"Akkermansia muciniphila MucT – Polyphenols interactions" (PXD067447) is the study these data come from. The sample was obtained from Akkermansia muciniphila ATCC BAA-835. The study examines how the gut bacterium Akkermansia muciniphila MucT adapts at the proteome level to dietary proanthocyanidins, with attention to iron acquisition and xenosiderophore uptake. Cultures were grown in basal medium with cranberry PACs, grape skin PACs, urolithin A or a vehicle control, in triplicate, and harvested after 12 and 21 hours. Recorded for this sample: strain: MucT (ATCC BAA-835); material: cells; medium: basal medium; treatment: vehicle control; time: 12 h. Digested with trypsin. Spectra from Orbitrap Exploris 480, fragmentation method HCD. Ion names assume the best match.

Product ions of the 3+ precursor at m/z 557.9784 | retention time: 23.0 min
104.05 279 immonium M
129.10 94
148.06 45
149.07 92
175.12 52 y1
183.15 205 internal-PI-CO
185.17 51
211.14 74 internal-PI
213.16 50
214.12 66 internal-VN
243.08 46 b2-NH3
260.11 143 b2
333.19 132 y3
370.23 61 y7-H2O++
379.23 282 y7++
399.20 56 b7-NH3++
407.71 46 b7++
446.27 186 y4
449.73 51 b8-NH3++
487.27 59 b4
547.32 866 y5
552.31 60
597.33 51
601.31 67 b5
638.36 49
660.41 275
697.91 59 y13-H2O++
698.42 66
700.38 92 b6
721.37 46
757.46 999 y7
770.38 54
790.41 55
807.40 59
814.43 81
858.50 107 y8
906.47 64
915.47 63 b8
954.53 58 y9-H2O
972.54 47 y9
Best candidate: MQKVNVNTPITITGR (confident, 99%)
Elemental formula: C71H126N22O22S
Intensity explained: 77%
Bond coverage: 10 of 14
Protein: Ribosome hibernation promoting factor (Amuc_0999, B2UQU2)
Residues: 1-15
Observed mass: 1670.913 Da
Order not fixed by the main ion series: M1-Q2, K3-V4, P9-I10, T13-G14